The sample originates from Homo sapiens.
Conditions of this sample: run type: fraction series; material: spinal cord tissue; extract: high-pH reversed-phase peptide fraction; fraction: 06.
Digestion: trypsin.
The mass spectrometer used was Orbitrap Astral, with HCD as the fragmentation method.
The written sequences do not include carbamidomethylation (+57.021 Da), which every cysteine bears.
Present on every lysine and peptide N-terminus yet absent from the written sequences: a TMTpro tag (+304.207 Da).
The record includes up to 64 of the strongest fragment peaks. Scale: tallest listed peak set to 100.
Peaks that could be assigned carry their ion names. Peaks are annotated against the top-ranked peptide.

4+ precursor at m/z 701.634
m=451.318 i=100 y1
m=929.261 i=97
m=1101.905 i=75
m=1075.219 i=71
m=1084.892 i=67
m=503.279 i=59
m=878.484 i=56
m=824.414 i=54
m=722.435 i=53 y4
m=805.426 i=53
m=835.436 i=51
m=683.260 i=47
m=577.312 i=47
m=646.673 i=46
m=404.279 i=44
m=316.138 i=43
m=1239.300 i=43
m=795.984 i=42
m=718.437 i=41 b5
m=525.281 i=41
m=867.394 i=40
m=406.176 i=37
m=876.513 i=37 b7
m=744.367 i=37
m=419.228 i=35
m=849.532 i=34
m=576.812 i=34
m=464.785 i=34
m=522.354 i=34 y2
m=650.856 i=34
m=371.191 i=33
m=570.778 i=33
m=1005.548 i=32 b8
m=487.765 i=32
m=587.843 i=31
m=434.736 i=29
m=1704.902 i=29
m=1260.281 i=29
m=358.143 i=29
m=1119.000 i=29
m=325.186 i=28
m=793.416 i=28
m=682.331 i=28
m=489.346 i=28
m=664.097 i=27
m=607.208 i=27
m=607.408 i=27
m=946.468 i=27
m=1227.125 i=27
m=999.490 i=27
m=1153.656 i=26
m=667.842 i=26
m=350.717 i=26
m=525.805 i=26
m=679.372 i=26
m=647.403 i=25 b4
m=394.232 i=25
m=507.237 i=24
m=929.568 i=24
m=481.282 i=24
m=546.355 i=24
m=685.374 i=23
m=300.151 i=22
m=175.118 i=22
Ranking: {"LAASASAEFFADIALAPMEAAK": "highly likely"}
Mods: only the fixed ones | Chemical formula: C115[13C]14H205N25[15N]4O37S | Calculated mass: 2802.5123 Da | Cleavages seen: 7 of 21 | Protein: Solute carrier family 25 member 3 (SLC25A3, Q00325) | Termini: one end was not made by the enzyme | Stretches of unproven order: L1-S4, S6-A7, F9-M18, E19-A20